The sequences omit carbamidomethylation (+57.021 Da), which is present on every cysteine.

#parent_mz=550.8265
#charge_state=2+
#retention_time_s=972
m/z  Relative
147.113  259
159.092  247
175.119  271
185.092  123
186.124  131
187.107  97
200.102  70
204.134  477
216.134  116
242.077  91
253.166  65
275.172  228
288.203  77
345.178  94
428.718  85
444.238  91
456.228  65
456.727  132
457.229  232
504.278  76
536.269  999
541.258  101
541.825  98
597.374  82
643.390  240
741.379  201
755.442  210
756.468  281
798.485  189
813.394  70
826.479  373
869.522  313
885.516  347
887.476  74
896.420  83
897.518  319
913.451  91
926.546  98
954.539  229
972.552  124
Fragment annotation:
147.11	y1
186.12	y2-H2O
187.11	y2-NH3
200.10	internal GAA
204.13	y2
253.17	b2-NH3
275.17	y3
504.28	y6
541.83	precursor-H2O(2+)
597.37	b5
755.44	b7
798.49	a8
826.48	b8
869.52	a9
897.52	b9
926.55	a10
954.54	b10
Possible identities:
1. LRDVLTGAAGK, confident, 99%
PTMs: none | Chemical formula: C47H85N15O15 | Theoretical neutral mass: 1099.6350 Da | Error: +3.2 ppm

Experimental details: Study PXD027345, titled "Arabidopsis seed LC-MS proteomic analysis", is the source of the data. The sample under study is from Arabidopsis thaliana. Recorded for this sample: strain: Columbia-0; material: germinating seeds; genotype: wild type; extract: total protein, chloroform/methanol precipitation, tryptic digest. For digestion, trypsin was used. Which instrument and fragmentation? Q Exactive HF and HCD.